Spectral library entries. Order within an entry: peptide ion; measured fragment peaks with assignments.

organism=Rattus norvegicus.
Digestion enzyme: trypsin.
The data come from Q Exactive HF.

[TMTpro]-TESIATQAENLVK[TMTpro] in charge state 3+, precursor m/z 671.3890
<pre>
m/z 119.081 (I=4)
m/z 155.081 (I=8) "internal AT-H2O"
m/z 172.108 (I=3) "internal QA-CO"
m/z 173.092 (I=7) "internal AT"
m/z 200.103 (I=4) "internal QA"
m/z 200.139 (I=5) "internal NL-CO"
m/z 201.087 (I=6) "internal AE"
m/z 212.103 (I=4) "internal TQ-H2O"
m/z 226.082 (I=4) "internal EN-H2O"
m/z 228.134 (I=3) "internal NL"
m/z 230.113 (I=16) "internal TQ"
m/z 230.170 (I=6)
m/z 233.180 (I=4)
m/z 244.093 (I=5) "internal EN"
m/z 283.140 (I=5) "internal ATQ-H2O"
m/z 301.150 (I=8) "internal ATQ"
m/z 305.214 (I=7) "tag ion"
m/z 315.130 (I=6) "internal AEN"
m/z 329.145 (I=3) "internal QAE"
m/z 388.288 (I=5)
m/z 406.262 (I=5) "b1"
m/z 428.214 (I=3) "internal AENL"
m/z 450.317 (I=5)
m/z 451.320 (I=94) "y1"
m/z 453.764 (I=9)
m/z 535.305 (I=11) "b2"
m/z 549.385 (I=4)
m/z 550.388 (I=96) "y2"
m/z 560.372 (I=3)
m/z 604.326 (I=21) "b3-H2O"
m/z 621.334 (I=3)
m/z 622.336 (I=60) "b3"
m/z 663.472 (I=20) "y3"
m/z 707.426 (I=13) "a4"
m/z 717.410 (I=24) "b4-H2O"
m/z 734.419 (I=3)
m/z 735.421 (I=81) "b4"
m/z 760.488 (I=4) "y4-NH3"
m/z 777.515 (I=21) "y4"
m/z 778.462 (I=3) "a5"
m/z 805.456 (I=4)
m/z 806.457 (I=100) "b5"
m/z 863.470 (I=3)
m/z 879.510 (I=4) "a6"
m/z 889.488 (I=17)
m/z 889.494 (I=22) "b6-H2O"
m/z 906.563 (I=8) "y5"
m/z 907.504 (I=42) "b6"
m/z 924.528 (I=4)
m/z 960.569 (I=4) "y6-NH3"
m/z 977.596 (I=7) "y6"
m/z 1017.553 (I=23) "b7-H2O"
m/z 1035.564 (I=20) "b7"
m/z 1088.587 (I=7) "b8-H2O"
m/z 1106.600 (I=27) "b8"
m/z 1180.730 (I=4)
m/z 1183.740 (I=5)
m/z 1193.719 (I=3)
m/z 1217.631 (I=3) "b9-H2O"
m/z 1235.644 (I=7) "b9"
m/z 1313.638 (I=3)
m/z 1340.865 (I=10)
m/z 1349.686 (I=5) "b10"
m/z 1462.771 (I=16) "b11"
</pre>
Estimated confidence: high